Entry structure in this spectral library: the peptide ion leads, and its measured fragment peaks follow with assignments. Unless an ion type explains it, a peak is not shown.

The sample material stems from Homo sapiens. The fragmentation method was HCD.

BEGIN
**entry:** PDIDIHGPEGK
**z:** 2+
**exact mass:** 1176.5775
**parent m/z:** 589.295
mass	Abund	assignment
110.07	15.5	Imm-H
129.10	19.4	y1-H2O
130.09	9.0	y1-NH3
147.11	16.2	y1
155.08	6.8	GP internal
185.09	38.9	a2
186.12	7.5	y2-H2O
201.12	18.9	DI-CO internal
204.13	40.2	y2
213.09	99.2	b2
229.12	8.8	DI internal
284.12	8.0	GPE internal
315.17	5.7	y3-H2O
326.17	14.7	b3
341.14	5.1	GPEG internal
366.18	6.0	DIH internal
421.18	9.7	HGPE internal
423.20	5.7	DIHG internal
430.23	28.9	y4
441.20	71.7	b4
469.24	12.2	y5-H2O
483.25	8.4	y9^2
487.25	100.0	y5
526.29	10.2	a5
540.77	8.1	y10^2
554.28	11.1	b5
606.30	11.8	y6-H2O
624.31	66.8	y6
663.34	10.3	a6
691.34	13.9	b6
737.39	36.6	y7
834.41	5.1	y8-H2O
852.42	45.9	y8
965.50	32.3	y9
1062.52	9.6	y10-H2O
1063.51	6.4	y10-NH3
1080.53	57.5	y10
END
How sure: confident

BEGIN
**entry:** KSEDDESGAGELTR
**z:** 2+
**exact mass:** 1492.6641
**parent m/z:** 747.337
mass	Abund	assignment
175.12	14.1	y1
389.25	25.5	y3
460.20	19.2	b4
575.23	14.9	b5
575.31	37.3	y5
703.37	26.4	y7
738.83	71.5	precursor-NH3^2
790.40	92.5	y8
919.44	69.9	y9
1034.47	88.7	y10
1149.50	46.4	y11
1278.53	21.7	y12
1365.56	83.2	y13
1366.57	100.0	y13 isotope
END
How sure: confident

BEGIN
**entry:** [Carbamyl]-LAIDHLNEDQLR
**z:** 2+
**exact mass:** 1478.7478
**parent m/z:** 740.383
mass	Abund	assignment
129.10	41.1	a1
157.10	55.1	b1
157.13	21.9	AI-CO internal
158.09	9.3	y1-NH3
175.12	36.9	y1
185.13	17.6	AI internal
223.16	11.0	HL-CO internal
225.10	16.0	DH-CO internal
228.13	71.8	b2
251.15	15.0	HL internal
253.09	32.5	DH internal
288.20	12.9	y2
300.16	7.0	AID internal
366.18	24.6	IDH internal
399.24	6.5	y3-NH3
416.26	56.3	y3
512.76	33.5	y8^2
531.29	18.3	y4
565.31	11.7	a5
570.28	27.2	y9^2
593.30	9.8	b5
626.82	16.7	y10^2
660.33	17.1	y5
662.34	14.7	y11^2
774.37	100.0	y6
887.46	91.9	y7
1024.52	51.8	y8
1122.52	13.0	y9-NH3
1139.54	77.8	y9
1252.63	12.9	y10
1253.63	15.4	y10 isotope
END
How sure: confident

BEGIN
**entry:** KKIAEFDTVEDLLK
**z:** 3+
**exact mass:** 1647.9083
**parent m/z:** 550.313
mass	Abund	assignment
120.08	57.1	Imm-F
129.10	35.8	b2^2
130.09	14.8	y1-NH3
147.11	27.8	y1
173.09	4.5	AE-CO internal
173.13	24.6	TV-CO internal
201.09	6.9	AE internal
201.12	14.4	TV internal
229.12	13.1	VE internal
260.20	19.2	y2
263.10	6.8	FD internal
358.16	16.5	EDL internal
373.28	18.6	y3
408.22	7.2	b7-NH3^2
416.73	15.1	b7^2
445.19	5.0	DTVE internal
458.75	5.9	b8-NH3^2
467.26	4.8	b8^2
488.31	28.9	y4
544.31	6.8	precursor-H2O^3
544.64	5.6	precursor-NH3^3
570.36	16.1	b5
599.34	14.7	y5-H2O
617.35	100.0	y5
629.82	4.9	b11-H2O^2
686.37	5.7	b12-H2O^2
716.42	62.4	y6
817.47	45.3	y7
832.45	17.5	b7
914.48	7.3	y8-H2O
915.49	13.8	b8-H2O
932.49	30.9	y8
1079.56	5.4	y9
END
How sure: confident

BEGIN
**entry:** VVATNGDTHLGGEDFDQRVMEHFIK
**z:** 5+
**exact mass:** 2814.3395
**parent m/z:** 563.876
mass	Abund	assignment
102.06	12.7	Imm-E
110.07	42.9	Imm-H
120.08	35.0	Imm-F
129.10	24.9	y1-H2O
130.09	20.2	y1-NH3
143.12	9.1	VA-CO internal
145.10	28.5	AT-CO internal
147.11	28.8	y1
155.08	6.2	AT-H2O internal
171.11	6.9	VA internal
171.15	100.0	a2
173.09	20.9	AT internal
199.14	41.5	b2
260.20	12.8	y2
396.55	10.2	y9^3
585.81	6.1	y9-NH3^2
594.32	39.0	y9^2
638.29	7.2	b18^3
686.67	6.3	y17^3
720.35	12.8	y18^3
777.70	16.0	y20^3
782.88	6.9	y12^2
783.38	7.8	y12^2 isotope
815.71	25.9	y21^3
849.39	10.1	y22^3
904.42	33.3	y15^2
960.97	15.6	y16^2
END
How sure: confident